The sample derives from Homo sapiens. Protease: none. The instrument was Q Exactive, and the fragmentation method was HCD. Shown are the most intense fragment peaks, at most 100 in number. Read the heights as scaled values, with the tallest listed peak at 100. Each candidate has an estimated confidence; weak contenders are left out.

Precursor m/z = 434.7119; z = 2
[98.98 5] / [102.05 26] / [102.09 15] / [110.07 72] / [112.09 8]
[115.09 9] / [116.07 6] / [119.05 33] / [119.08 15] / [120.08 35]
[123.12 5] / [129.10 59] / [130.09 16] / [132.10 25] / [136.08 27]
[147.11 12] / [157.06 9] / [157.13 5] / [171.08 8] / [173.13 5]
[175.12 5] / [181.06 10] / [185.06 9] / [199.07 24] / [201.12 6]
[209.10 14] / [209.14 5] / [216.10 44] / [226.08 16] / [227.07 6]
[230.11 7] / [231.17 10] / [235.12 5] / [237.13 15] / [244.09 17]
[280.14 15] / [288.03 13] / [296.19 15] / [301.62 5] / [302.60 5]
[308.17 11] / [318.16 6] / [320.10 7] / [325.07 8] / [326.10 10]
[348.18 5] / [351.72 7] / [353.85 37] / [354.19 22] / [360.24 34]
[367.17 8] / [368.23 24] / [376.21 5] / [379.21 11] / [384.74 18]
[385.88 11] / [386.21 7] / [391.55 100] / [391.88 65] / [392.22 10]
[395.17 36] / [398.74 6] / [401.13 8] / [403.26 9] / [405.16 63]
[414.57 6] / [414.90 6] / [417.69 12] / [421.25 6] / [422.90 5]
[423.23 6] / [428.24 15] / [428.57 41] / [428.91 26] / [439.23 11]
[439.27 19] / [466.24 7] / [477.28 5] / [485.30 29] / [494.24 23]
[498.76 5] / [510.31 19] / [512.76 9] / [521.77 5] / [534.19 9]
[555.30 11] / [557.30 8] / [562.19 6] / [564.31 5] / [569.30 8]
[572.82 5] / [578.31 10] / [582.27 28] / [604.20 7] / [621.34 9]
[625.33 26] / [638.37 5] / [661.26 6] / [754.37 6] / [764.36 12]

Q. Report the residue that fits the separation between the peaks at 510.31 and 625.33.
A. They sit 115.02 apart, and that matches aspartate (D) (residue mass 115.03).

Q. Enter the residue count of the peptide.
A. Length: 8 residues.

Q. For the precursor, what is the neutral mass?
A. Subtract 1.00728 from the m/z and multiply the result by 2: 867.409 Da.

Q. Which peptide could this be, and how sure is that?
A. NEDAAHVL (prob. 99%)

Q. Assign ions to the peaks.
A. immonium E (102.05), immonium H (110.07), y1+ (132.10), a2+ (216.10), b2-H2O+ (226.08), b2-NH3+ (227.07), y2+ (231.17), b2+ (244.09), y3+ (368.23), y4+ (439.27), y5+ (510.31), y6+ (625.33), y7+ (754.37)